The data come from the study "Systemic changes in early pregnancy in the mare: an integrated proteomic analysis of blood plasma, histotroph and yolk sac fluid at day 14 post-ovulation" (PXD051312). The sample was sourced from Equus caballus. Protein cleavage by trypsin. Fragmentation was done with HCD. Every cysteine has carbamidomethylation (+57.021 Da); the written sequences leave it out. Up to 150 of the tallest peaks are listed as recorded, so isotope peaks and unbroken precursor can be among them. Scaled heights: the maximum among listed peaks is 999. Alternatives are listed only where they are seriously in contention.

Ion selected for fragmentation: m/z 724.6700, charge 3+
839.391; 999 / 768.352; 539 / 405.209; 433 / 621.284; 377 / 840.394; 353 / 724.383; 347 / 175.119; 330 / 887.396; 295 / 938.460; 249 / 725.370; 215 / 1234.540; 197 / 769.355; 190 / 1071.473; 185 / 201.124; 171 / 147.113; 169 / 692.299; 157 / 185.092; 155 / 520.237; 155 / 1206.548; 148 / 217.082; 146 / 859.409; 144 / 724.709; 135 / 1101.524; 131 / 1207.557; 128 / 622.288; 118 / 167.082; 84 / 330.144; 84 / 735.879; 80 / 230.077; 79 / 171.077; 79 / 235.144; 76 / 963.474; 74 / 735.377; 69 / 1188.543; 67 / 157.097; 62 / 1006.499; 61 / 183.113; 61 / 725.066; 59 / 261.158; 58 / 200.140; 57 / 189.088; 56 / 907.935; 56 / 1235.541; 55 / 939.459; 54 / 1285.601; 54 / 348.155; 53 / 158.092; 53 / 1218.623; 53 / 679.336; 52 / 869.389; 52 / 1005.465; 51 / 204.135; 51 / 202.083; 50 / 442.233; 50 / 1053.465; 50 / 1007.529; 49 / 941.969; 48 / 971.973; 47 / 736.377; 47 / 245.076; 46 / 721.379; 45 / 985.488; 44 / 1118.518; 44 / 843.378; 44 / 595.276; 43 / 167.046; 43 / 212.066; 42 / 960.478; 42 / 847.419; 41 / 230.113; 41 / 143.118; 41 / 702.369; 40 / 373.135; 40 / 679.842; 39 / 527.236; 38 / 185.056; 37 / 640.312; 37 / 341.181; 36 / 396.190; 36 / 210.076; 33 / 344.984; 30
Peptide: NDQGNRTTPSYVAFTDTER (99%)
Mods: none
Calculated monoisotopic mass: 2170.9879 Da
Measured neutral mass: 2170.988 Da
Termini: one end was not made by the enzyme
Marked peaks: 175.119 y1; 405.209 y3; 520.237 y4; 621.284 y5; 768.352 y6; 839.391 y7; 938.460 y8; 1101.524 y9; 1188.543 y10; 1285.601 y11; 907.935 y16++; 971.973 y17++; 230.077 b2; 887.396 b8; 1071.473 b10; 1234.540 b11; 158.092 y1-NH3; 212.066 b2-H2O; 869.389 b8-H2O; 1053.465 b10-H2O; 527.236 b10-H2O++; 202.083 a2; 330.144 a3; 1206.548 a11; 157.097 internal PS-CO; 167.082 internal PS-H2O; 185.092 internal PS; 189.088 internal TD-CO; 217.082 internal TD; 348.155 internal PSY; 622.288 y5 13C; 769.355 y6 13C; 840.394 y7 13C; 939.459 y8 13C; 1207.557 a11 13C; 1235.541 b11 13C